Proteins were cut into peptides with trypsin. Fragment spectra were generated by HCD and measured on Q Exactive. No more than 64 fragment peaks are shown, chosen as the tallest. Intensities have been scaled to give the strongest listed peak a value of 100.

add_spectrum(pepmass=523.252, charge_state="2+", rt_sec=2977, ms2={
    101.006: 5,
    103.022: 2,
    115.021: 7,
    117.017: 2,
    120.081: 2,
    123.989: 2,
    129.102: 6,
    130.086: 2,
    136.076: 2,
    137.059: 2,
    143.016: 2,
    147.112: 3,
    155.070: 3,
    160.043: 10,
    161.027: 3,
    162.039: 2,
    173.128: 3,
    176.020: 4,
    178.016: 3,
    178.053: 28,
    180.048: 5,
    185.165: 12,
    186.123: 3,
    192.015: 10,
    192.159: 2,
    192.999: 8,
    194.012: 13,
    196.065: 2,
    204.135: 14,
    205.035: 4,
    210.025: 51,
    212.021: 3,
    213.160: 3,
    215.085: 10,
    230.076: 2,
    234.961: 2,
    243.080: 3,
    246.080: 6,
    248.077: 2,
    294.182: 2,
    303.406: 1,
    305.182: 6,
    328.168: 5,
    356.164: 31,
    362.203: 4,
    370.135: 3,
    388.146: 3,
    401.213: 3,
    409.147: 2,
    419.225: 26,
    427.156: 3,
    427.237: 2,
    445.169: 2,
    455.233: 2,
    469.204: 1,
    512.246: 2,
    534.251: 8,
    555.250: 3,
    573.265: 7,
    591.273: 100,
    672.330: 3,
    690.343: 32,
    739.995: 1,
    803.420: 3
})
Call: C(pyrocam)VLVGDGGTGK
Assignment confidence: medium, 75%
Neutral mass: 1044.489 Da
Annotation:
129.102 → y1-H2O
130.086 → y1-NH3
147.112 → y1
185.165 → VL-CO internal
186.123 → y2-H2O
204.135 → y2
213.160 → VL internal
215.085 → a2
230.076 → GDG internal
243.080 → b2
305.182 → y3
328.168 → a3
356.164 → b3
362.203 → y4
401.213 → y5-H2O
419.225 → y5
427.237 → a4
455.233 → b4
534.251 → y6
573.265 → y7-H2O
591.273 → y7
672.330 → y8-H2O
690.343 → y8
803.420 → y9